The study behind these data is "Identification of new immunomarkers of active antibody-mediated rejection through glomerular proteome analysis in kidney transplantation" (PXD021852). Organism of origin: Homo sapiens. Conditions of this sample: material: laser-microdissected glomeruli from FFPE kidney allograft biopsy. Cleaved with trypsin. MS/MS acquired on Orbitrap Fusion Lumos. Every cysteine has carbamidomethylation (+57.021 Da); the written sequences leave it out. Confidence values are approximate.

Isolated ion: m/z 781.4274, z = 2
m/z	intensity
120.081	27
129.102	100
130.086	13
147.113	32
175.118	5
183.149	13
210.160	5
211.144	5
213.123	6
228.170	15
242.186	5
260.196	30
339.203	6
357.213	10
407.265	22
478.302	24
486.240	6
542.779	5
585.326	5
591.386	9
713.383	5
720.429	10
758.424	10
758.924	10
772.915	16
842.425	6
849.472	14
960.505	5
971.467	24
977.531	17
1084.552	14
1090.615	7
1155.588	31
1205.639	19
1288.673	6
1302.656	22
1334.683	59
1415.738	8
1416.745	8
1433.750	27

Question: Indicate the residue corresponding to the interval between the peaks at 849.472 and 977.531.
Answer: The separation is 128.059, consistent with glutamine (Q) at residue mass 128.059.

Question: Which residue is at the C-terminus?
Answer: Lysine, K.

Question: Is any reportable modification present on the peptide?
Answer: Yes, the peptide has formylation on S4.

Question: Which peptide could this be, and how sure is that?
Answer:
* KVES[Formyl]LQEEIAFLK	90%

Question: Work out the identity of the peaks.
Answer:
F immonium	120.081
y1-H2O+	129.102
y1-NH3+	130.086
y1+	147.113
b2-H2O+	210.160
b2-NH3+	211.144
b2+	228.170
y2-H2O+	242.186
y2+	260.196
b3-H2O+	339.203
b3+	357.213
y3+	407.265
y4+	478.302
b8++	486.240
b9++	542.779
b5+	585.326
y5+	591.386
b6+	713.383
y6+	720.429
precursor-NH3++	772.915
b7+	842.425
y7+	849.472
y8-NH3+	960.505
b8+	971.467
y8+	977.531
b9+	1084.552
y9+	1090.615
b10+	1155.588
y10+	1205.639
b11+	1302.656
y11+	1334.683
b12+	1415.738
b12+ isotope	1416.745
y12+	1433.750

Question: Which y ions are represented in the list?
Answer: y1, y2, y3, y4, y5, y6, y7, y8, y9, y10, y11 and y12.

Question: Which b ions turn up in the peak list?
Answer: b2, b3, b5, b6, b7, b8, b9, b10, b11 and b12.

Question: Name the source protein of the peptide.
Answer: Vimentin (VIM, P08670), residues 223 to 235.